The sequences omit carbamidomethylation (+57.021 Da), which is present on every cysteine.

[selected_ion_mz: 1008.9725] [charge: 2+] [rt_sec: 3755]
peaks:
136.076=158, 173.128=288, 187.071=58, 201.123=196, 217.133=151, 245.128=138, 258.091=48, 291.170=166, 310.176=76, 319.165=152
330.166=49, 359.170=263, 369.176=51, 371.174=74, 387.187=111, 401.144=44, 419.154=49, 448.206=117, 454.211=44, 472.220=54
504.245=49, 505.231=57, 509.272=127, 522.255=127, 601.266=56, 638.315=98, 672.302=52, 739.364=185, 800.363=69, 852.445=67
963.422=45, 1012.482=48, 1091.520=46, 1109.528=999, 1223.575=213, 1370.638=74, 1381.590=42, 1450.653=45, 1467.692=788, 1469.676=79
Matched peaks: 136.08 is Y immonium, 173.13 is a2, 187.07 is internal EG, 201.12 is b2, 217.13 is internal PF-CO, 245.13 is internal PF, 258.09 is internal PC, 310.18 is y2, 330.17 is b3, 359.17 is internal PFN, 369.18 is b4-H2O, 371.17 is internal PCL, 387.19 is b4, 472.22 is internal PCLT, 509.27 is y4, 601.27 is internal PCLTE, 638.32 is y5, 672.30 is internal PCLTEA, 739.36 is y6, 852.45 is y7, 1012.48 is y8, 1091.52 is y9-H2O, 1109.53 is y9, 1223.58 is y10, 1370.64 is y11, 1450.65 is y12-NH3, 1467.69 is y12
Matches:
1) SLEGYPFNPCLTEAQYK 0.99
PTMs: only the fixed ones; Elemental formula: C91H133N21O29S; Calculated mass: 2015.9299 Da; Share of listed intensity explained: 81%

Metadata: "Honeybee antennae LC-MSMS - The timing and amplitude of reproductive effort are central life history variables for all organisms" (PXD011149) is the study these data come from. The sample under study is from Apis mellifera. Digestion enzyme: trypsin. Instrument = Q Exactive.